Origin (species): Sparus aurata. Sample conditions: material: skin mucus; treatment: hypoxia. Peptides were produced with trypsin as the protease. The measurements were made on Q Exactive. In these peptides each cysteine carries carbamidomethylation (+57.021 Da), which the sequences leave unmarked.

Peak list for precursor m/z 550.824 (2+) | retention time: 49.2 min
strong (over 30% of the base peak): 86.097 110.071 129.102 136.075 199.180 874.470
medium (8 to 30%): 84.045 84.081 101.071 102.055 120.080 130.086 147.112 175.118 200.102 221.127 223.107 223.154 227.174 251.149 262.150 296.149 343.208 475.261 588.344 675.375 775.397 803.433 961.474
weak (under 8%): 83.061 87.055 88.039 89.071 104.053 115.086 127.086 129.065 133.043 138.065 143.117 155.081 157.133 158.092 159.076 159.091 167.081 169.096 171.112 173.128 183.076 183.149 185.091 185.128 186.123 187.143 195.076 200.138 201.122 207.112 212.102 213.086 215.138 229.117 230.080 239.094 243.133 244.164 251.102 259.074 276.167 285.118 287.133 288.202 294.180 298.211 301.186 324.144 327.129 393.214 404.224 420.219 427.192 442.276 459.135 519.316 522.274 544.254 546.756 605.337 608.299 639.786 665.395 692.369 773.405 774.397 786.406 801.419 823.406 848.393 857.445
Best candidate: LLAQSLAQTR
Estimated probability: 99%
Mods: none
Elemental formula: C47H85N15O15
Theoretical neutral mass: 1099.6350 Da
Matched intensity: 36%
Bond coverage: 8 of 9
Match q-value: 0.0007
Protein: BAR/IMD domain-containing adapter protein 2 (BAIAP2, A0A671Z0D5)
Position in protein: 499-508
Protein's organism: Sparus aurata
Neutral mass: 1099.633 Da
Identified fragments:
- 86.097: immonium L/I
- 199.180: a2
- 874.470: y8
- 675.375: y6
- 227.174: b2
- 175.118: y1
- 84.045: immonium Q-NH3
- 101.071: immonium Q
- 803.433: y7
- 475.261: y4
- 588.344: y5
- 393.214: y7-H2O²⁺
- 298.211: b3
- 786.406: y7-NH3
- 404.224: y3
- 158.092: y1-NH3
- 276.167: y2
- 857.445: y8-NH3
- 287.133: int AQS